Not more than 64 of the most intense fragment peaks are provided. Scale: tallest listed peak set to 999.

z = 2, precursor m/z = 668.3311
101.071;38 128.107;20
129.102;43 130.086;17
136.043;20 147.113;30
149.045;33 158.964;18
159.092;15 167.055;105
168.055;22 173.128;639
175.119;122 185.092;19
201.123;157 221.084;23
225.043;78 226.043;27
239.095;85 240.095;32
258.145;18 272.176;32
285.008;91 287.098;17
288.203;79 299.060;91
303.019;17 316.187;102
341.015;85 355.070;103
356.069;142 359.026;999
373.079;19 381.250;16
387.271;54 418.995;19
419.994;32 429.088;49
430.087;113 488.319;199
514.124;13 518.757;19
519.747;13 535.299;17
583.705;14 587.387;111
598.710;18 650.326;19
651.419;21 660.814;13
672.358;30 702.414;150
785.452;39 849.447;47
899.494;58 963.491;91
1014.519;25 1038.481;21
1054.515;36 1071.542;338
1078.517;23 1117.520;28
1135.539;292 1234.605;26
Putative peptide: TVGDNM(+15.99)DVTVLR
Conf.: 99%
Chemical formula: C54H94N16O21S
Precursor mass error: -1.8 ppm
Backbone bonds with an ion: 11 of 11
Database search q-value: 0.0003
From protein: Putative 2-alkenal reductase (NVIE_011300, A0A060HP70)
Location: 374-385
Taxon: Nitrososphaera viennensis
Measured neutral mass: 1334.648 Da
Peak labels:
| m/z | ion |
|---|---|
| 173.128 | a2 |
| 175.119 | y1 |
| 201.123 | b2 |
| 258.145 | b3 |
| 287.098 | internal GDN |
| 288.203 | y2 |
| 387.271 | y3 |
| 488.319 | y4 |
| 587.387 | y5 |
| 702.414 | y6 |
| 785.452 | y7-CH4SO |
| 849.447 | y7 |
| 899.494 | y8-CH4SO |
| 963.491 | y8 |
| 1014.519 | y9-CH4SO |
| 1071.542 | y10-CH4SO |
| 1078.517 | y9 |
| 1117.520 | y10-H2O |
| 1135.539 | y10 |
| 1234.605 | y11 |

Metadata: The sample was taken from Nitrososphaera viennensis EN76. Sample conditions: strain: EN76; material: membrane fraction; medium: freshwater medium with ammonium chloride and pyruvate; setting: continuous bioreactor culture; extract: n-dodecyl-beta-D-maltoside solubilised membrane proteins, gel bands. Digestion was done with trypsin. Measured on Q Exactive HF. The peak lists were processed by MaxQuant, which moves fragments of known charge to their 1+ m/z.